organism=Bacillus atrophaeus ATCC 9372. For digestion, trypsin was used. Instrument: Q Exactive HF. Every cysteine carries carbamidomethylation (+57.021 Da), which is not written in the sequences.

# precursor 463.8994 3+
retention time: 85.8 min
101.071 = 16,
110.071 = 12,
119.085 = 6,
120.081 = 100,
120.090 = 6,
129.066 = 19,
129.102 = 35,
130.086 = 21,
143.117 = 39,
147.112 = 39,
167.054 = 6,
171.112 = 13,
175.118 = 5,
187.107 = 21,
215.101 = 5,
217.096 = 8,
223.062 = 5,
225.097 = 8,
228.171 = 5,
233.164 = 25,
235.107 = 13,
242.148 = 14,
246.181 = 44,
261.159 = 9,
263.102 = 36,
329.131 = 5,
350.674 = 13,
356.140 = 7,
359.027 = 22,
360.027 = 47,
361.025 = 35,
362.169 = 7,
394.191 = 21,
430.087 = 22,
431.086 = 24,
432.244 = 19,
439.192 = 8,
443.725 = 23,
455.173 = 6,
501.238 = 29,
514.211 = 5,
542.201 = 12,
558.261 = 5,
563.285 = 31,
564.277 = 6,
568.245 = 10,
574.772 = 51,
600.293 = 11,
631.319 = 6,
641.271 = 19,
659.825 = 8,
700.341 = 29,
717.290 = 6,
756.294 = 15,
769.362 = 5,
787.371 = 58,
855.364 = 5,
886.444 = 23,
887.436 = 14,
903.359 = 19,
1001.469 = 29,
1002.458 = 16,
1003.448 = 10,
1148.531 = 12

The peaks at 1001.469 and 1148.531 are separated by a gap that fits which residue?
Observed 147.062, residue mass 147.068, matched to phenylalanine (F).

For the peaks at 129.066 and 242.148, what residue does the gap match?
Observed difference: 113.082. Matching residue: leucine or isoleucine (L/I). Residue mass: 113.084.

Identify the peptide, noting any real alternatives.
AGLFDVSHMGEVK, probability 99%

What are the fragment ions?
| m/z | ion |
|---|---|
| 101.071 | a2 |
| 110.071 | Imm-H |
| 120.081 | Imm-F |
| 129.066 | b2 |
| 129.102 | y1-H2O |
| 130.086 | y1-NH3 |
| 143.117 | internal GL-CO |
| 147.112 | y1 |
| 171.112 | internal GL |
| 187.107 | internal VS |
| 215.101 | internal DV |
| 225.097 | internal SH |
| 228.171 | y2-H2O |
| 233.164 | internal LF-CO |
| 235.107 | internal FD-CO |
| 242.148 | b3 |
| 246.181 | y2 |
| 261.159 | internal LF |
| 263.102 | internal FD |
| 350.674 | y6²⁺ |
| 356.140 | internal SHM |
| 362.169 | internal FDV |
| 394.191 | y7²⁺ |
| 432.244 | y4 |
| 439.192 | internal DVSH |
| 443.725 | y8²⁺ |
| 455.173 | internal HMGE |
| 501.238 | y9²⁺ |
| 563.285 | y5 |
| 574.772 | y10²⁺ |
| 631.319 | y11²⁺ |
| 659.825 | y12²⁺ |
| 700.341 | y6 |
| 769.362 | y7-H2O |
| 787.371 | y7 |
| 886.444 | y8 |
| 1001.469 | y9 |
| 1148.531 | y10 |